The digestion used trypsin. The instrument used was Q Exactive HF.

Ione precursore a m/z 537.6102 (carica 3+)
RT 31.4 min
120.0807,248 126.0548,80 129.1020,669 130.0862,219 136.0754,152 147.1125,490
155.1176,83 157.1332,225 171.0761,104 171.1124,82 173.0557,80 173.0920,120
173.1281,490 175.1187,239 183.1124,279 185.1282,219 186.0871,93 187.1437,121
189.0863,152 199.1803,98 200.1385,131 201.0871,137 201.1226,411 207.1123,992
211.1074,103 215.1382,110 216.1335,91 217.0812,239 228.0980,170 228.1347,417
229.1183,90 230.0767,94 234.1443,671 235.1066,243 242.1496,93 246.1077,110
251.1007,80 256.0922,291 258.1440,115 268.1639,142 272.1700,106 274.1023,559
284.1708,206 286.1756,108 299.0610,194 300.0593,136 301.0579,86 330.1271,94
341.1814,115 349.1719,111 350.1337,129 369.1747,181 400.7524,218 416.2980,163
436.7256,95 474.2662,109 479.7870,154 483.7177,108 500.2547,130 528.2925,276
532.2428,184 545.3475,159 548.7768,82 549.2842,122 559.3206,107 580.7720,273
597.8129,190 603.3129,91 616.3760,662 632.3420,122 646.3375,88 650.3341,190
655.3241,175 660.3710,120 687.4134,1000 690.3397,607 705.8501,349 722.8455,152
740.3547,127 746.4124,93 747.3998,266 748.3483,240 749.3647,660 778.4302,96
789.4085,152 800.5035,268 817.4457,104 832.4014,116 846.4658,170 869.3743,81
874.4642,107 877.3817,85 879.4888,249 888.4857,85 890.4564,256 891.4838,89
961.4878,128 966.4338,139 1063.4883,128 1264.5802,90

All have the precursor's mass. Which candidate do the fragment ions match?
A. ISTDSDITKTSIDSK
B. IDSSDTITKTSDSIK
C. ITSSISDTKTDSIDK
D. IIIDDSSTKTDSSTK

ISTDSDITKTSIDSK, listed as A.

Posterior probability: 99%
Ions assigned:
ion	m/z
y1-18	129.1020
y1-17	130.0862
y1	147.1125
a2	173.1281
b2-18	183.1124
b2	201.1226
y2-18	216.1335
y2	234.1443
y3	349.1719
y5	549.2842
y11^2+	597.8129
y6	650.3341
y12^2+	655.3241
y13^2+	705.8501
y14-18^2+	740.3547
y14^2+	749.3647
y7	778.4302
b9	961.4878
Another precursor seems to contribute: DGTLAAELRK (2+), giving b2 173.0557, b3 274.1023, y3 416.2980, y5 616.3760, y6 687.4134